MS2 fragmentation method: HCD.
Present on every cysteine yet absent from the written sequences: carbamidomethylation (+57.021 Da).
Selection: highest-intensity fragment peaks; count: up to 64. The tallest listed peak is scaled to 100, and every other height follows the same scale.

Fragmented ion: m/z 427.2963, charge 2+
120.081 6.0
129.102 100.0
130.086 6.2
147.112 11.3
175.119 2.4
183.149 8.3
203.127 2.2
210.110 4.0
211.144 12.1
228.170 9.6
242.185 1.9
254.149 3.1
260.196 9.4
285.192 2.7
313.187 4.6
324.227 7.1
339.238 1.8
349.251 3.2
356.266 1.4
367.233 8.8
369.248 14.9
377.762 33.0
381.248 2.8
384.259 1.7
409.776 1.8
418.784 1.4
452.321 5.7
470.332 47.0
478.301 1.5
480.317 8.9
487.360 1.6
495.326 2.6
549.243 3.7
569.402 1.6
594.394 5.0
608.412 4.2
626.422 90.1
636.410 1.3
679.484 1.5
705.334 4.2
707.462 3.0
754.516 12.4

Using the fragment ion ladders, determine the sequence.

For the precursor at m/z 427.2963 in charge state 2+, the neutral mass is 852.578 Da.

With water plus a proton (19.018) as the starting point, the y ladder from the C-terminus reads:
y1 147.112: +128.094 = K
y2 260.196: +113.084 = L/I
y4 470.332: +210.136 = a gap consistent with L/I + P
y5 569.402: +99.070 = V
y6 626.422: +57.020 = G
y7 754.516: +128.094 = K
Whole peptide (MH+) minus the last y ion: 99.07 = V

b series read N-terminus first; origin at a proton (1.007):
b2 228.170: +227.163 = a gap consistent with K + V
b3 285.192: +57.022 = G
b4 384.259: +99.067 = V
b6 594.394: +210.135 = a gap consistent with L/I + P
Last b ion to whole peptide (MH+, less water): 241.18 = a gap consistent with K + L/I

Sequence with mass gaps: VKGV{210.135}LK. Leu and Ile weigh the same, so both are written L.

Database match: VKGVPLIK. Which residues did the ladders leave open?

- PL: calculated 210.137, observed 210.135
Calculated mass 852.580 Da; observed 852.578 Da.

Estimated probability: 99%
Peak identities: 129.102 y1-H2O, 626.422 y6, 470.332 y4, 377.762 y7 2+, 369.248 y7-NH3 2+, 754.516 y7, 211.144 b2-NH3, 147.112 y1, 228.170 b2, 260.196 y2, 367.233 b4-NH3, 324.227 internal PLI, 130.086 y1-NH3, 452.321 y4-H2O, 594.394 b6, 254.149 internal GVP, 285.192 b3, 242.185 y2-H2O, 384.259 b4, 569.402 y5, 356.266 a4, 418.784 p-NH3 2+